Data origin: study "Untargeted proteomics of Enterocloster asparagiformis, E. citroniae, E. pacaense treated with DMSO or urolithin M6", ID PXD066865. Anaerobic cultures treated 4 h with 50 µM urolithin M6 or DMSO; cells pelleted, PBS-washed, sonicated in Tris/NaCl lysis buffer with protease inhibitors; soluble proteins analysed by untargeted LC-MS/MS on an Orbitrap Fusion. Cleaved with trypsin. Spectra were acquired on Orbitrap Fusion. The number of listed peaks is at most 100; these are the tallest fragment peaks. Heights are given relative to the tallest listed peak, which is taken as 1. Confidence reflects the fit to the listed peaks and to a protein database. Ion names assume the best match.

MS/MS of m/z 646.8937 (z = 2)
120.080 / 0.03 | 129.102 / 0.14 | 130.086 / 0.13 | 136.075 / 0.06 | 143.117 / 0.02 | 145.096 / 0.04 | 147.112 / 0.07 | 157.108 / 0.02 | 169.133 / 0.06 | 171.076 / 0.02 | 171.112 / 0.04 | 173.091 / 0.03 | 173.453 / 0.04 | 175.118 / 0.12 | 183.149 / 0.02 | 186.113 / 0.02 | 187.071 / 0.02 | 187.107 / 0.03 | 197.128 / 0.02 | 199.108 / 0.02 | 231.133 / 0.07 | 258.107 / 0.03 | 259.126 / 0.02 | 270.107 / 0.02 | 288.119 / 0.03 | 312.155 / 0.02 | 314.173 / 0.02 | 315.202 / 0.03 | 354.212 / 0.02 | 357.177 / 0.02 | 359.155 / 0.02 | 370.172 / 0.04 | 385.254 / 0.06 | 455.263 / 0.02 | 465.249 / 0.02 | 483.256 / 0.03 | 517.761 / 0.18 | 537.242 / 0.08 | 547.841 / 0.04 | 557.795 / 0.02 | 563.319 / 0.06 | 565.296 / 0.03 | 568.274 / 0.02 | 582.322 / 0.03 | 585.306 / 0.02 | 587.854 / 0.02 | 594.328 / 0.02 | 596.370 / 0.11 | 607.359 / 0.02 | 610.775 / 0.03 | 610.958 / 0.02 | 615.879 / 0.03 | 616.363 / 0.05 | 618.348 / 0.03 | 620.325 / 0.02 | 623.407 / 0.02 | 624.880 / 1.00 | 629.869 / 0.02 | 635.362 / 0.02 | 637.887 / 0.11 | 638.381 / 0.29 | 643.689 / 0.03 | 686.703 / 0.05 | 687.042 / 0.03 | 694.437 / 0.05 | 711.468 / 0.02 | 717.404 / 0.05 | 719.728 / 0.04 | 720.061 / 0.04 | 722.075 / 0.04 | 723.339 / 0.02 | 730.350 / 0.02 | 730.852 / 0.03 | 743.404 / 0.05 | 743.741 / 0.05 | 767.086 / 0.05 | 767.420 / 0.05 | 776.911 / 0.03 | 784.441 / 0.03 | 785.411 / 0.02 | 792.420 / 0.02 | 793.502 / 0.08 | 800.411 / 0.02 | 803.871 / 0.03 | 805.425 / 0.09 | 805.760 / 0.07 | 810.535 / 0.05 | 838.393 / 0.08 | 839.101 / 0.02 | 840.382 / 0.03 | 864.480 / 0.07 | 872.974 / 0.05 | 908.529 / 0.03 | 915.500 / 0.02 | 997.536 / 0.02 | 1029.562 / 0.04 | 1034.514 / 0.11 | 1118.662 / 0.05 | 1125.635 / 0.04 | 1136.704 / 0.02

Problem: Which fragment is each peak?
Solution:
  175.118 y1
  385.254 y3
  711.468 y6
  810.535 y7
  547.841 y10++
  596.370 y11++
  199.108 b2
  370.172 b4
  483.256 b5
  582.322 b6
  908.529 b9
  1118.662 b11
  157.108 y1-H2O
  623.407 y5-NH3
  694.437 y6-NH3
  793.502 y7-NH3
  587.854 y11-NH3++
  465.249 b5-H2O
  565.296 b6-NH3
  171.112 a2
  455.263 a5
  637.887 precursor-H2O++
  638.381 precursor-NH3++

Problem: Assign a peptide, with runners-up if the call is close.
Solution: TPGNIVAVRPLR (confidence 99%)

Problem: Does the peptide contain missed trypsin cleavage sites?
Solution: No site was missed.